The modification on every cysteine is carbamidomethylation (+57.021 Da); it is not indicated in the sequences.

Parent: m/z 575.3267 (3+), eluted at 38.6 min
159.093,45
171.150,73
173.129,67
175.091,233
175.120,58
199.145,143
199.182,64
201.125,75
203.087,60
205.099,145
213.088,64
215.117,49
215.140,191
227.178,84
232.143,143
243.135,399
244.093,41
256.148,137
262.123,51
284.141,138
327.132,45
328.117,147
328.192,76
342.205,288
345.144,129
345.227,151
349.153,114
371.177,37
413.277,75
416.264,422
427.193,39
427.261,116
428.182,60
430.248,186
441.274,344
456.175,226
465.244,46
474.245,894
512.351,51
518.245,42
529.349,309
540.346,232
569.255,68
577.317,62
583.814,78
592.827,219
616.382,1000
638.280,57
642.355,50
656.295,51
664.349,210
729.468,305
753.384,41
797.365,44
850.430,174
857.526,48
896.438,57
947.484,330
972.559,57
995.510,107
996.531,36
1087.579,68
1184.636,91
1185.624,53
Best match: IEVVVPDDQLSLAIGR
Certainty: 0.99
Other candidates: none
Modified residues: none
Molecular formula: C76H130N20O25
Calculated monoisotopic mass: 1722.9516 Da
Mass error: +3.9 ppm
Matched intensity: 60%
Residues whose order the peaks leave open: I1-E2
Peak assignments: 171.150 internal VV-CO, 173.129 internal LS-CO, 175.120 y1, 199.145 internal VV, 201.125 internal LS, 213.088 internal PD, 215.117 y2-NH3, 215.140 a2, 232.143 y2, 243.135 b2, 244.093 internal DQ, 328.117 internal PDD, 342.205 b3, 345.227 y3, 413.277 a4, 416.264 y4, 427.261 internal EVVV, 441.274 b4, 456.175 internal PDDQ, 512.351 a5, 529.349 y5, 540.346 b5, 583.814 y11-H2O++, 592.827 y11++, 616.382 y6, 642.355 y12++, 656.295 internal PDDQLS, 729.468 y7, 857.526 y8, 972.559 y9, 995.510 b9, 1087.579 y10, 1184.636 y11

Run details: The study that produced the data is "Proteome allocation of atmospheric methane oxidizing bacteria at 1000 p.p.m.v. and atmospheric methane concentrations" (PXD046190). Organisms in this study: Methylocystis rosea SV97 and Methylocapsa palsarum. The sample: strain: MG08; material: cells from filter culture. The peptides result from digestion with trypsin. Data were collected with HCD fragmentation on Orbitrap Exploris 480.